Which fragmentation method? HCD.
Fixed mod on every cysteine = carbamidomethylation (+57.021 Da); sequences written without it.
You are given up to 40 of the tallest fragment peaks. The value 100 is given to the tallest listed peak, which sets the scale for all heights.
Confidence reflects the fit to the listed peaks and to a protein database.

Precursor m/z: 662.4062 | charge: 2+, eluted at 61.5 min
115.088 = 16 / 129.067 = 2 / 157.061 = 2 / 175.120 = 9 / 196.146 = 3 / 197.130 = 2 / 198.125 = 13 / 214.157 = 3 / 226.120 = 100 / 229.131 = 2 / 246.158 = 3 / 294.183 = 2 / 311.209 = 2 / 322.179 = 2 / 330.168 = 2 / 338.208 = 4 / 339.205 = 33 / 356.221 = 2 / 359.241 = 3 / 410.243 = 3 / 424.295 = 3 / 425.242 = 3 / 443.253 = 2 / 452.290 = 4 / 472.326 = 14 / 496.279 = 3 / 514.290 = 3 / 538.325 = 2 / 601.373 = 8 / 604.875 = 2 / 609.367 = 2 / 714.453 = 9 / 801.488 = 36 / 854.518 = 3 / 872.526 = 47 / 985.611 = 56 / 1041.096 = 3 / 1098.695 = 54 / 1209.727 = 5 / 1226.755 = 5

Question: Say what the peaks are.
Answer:
  175.120 y1
  246.158 y2
  359.241 y3
  472.326 y4
  601.373 y5
  714.453 y6
  801.488 y7
  872.526 y8
  985.611 y9
  1098.695 y10
  1226.755 y11
  226.120 b2
  339.205 b3
  452.290 b4
  229.131 y2-NH3
  854.518 y8-H2O
  1209.727 y11-NH3
  604.875 y11-H2O++
  322.179 b3-NH3
  198.125 a2
  311.209 a3
  424.295 a4
  330.168 internal SIE
  338.208 internal IEL-H2O
  356.221 internal IEL
  443.253 internal SIEL

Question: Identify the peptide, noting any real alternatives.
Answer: PQILASIELLAR, probability 99%

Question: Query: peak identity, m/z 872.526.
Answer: m/z 872.526 = y8; the last 8 residues (ASIELLAR), charge 1+.

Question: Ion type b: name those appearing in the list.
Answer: b2, b3 and b4.